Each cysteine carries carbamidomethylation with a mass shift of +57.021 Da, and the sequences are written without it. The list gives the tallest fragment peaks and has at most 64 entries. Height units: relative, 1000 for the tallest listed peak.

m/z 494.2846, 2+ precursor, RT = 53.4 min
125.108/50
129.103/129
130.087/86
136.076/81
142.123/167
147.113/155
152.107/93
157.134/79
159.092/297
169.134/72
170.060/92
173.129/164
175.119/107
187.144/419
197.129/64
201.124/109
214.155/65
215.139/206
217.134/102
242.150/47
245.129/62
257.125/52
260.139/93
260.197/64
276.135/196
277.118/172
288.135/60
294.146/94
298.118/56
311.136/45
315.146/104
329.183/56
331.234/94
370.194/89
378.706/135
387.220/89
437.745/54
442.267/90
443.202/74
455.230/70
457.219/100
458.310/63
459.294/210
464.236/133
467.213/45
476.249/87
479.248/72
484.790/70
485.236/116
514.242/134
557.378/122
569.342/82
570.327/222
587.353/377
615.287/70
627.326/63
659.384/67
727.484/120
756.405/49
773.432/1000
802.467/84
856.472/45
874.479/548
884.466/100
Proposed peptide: LTWQQAIK
Confidence: 0.99
PTMs: none
Theoretical neutral mass: 986.5549 Da
Matched intensity: 58%
Bond coverage: 7 of 7
Observed mass: 986.555 Da
Peak labels: 129.103: y1-H2O | 130.087: y1-NH3 | 147.113: y1 | 159.092: W immonium | 187.144: a2 | 197.129: b2-H2O | 215.139: b2 | 257.125: int(QQ) | 260.139: int(TW-CO) | 260.197: y2 | 288.135: int(TW) | 315.146: int(WQ) | 331.234: y3 | 378.706: y6-NH3++ | 387.220: y6++ | 437.745: y7++ | 442.267: y4-NH3 | 443.202: int(WQQ) | 459.294: y4 | 514.242: int(WQQA) | 570.327: y5-NH3 | 587.353: y5 | 756.405: y6-NH3 | 773.432: y6 | 856.472: y7-H2O | 874.479: y7

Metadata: Origin (species): Moorella thermoacetica ATCC 39073. Recorded for this sample: strain: ATCC 39073. Protein digestion was performed with trypsin. The measurements used Orbitrap Fusion Lumos as the mass spectrometer and HCD for fragmentation.